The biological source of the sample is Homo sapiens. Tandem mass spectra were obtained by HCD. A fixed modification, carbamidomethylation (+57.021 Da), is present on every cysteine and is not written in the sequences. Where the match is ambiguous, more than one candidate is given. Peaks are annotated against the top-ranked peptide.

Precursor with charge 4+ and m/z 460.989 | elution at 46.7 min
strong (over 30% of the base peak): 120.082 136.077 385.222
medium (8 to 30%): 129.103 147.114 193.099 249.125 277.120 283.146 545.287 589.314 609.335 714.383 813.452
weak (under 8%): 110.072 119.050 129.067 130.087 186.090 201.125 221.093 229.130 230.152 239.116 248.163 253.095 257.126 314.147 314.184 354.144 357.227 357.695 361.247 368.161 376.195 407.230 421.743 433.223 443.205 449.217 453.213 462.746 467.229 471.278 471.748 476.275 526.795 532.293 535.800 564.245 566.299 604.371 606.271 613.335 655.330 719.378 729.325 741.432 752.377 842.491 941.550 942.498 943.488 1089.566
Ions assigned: 110.072 [immonium H], 120.082 [immonium F], 129.067 [internal-GA], 129.103 [y1-H2O+], 130.087 [y1-NH3+], 136.077 [immonium Y], 147.114 [y1+], 186.090 [internal-GAG], 193.099 [internal-GY-CO], 201.125 [internal-VT], 221.093 [internal-GY], 230.152 [y2-H2O+], 239.116 [internal-TH], 248.163 [y2+], 249.125 [internal-FE-CO], 253.095 [internal-HD], 257.126 [internal-GAGA], 277.120 [internal-FE], 314.184 [b4+], 354.144 [internal-THD], 357.227 [a5+], 357.695 [y6++], 361.247 [y3+], 368.161 [internal-FGY], 385.222 [b5+], 407.230 [y7++], 453.213 [internal-VTHD], 462.746 [y8-H2O++], 467.229 [internal-EVTH], 471.748 [y8++], 476.275 [y4+], 532.293 [b6+], 545.287 [y9++], 589.314 [b7+], 613.335 [y5+], 655.330 [y11++], 714.383 [y6+], 752.377 [b8+], 813.452 [y7+], 942.498 [y8+], 1089.566 [y9+]
Sequences that fit:
- KGAGAFGYFEVTHDITK, confident
Modifications: none
Chemical formula: C85H125N21O25
Calculated monoisotopic mass: 1839.9155 Da
Intensity explained: 82%
Backbone bonds with an ion: 13 of 16
Protein match: Catalase (CAT, P04040)
Measured neutral mass: 1839.927 Da
Order not fixed by the main ion series: K1-G4